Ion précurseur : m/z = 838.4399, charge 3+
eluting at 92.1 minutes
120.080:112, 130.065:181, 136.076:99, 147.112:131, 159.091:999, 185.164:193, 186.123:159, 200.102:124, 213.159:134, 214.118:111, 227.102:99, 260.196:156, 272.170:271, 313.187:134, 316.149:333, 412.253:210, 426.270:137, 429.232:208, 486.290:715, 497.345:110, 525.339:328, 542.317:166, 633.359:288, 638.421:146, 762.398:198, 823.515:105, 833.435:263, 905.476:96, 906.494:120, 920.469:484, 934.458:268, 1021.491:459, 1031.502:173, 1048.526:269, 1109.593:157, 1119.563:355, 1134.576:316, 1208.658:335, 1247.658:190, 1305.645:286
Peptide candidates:
* LVGAAIIGQDGNVWAQSAEFPELK (99%)
Mods: none; Molecular formula: C114H177N29O35; Calculated mass: 2512.2962 Da; Error: +0.7 ppm; Bonds covered: 15 of 23; Species: Marchantia polymorpha; Measured neutral mass: 2512.298 Da; Order not fixed by the main ion series: L1-V2, G3-A5, G8-N12, P21-E22
Ions assigned: imm(F) (120.08), y1 (147.11), imm(W) (159.09), a2 (185.16), int NV-28 (186.12), int AQ (200.10), b2 (213.16), int NV (214.12), int PE (227.10), y2 (260.20), int GAAI (313.19), b5 (412.25), y4 (486.29), a6 (497.35), b6 (525.34), y5 (633.36), b7 (638.42), y6 (762.40), y7 (833.44), y8 (920.47), y9-17 (1031.50), y9 (1048.53), b12 (1109.59), y10 (1119.56), b13 (1208.66), y11 (1305.65)

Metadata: The sample material stems from Marchantia polymorpha. Sample details: run type: fraction series; material: thallus with rhizoids; pooled conditions: Tak-1, Tak-2, Mpfer-1, Mpmri-1; extract: strong cation exchange fractionation; fraction: SCX fraction 7. The proteins were cleaved with trypsin. Fragmentation was carried out by HCD, with Q Exactive Plus as the instrument.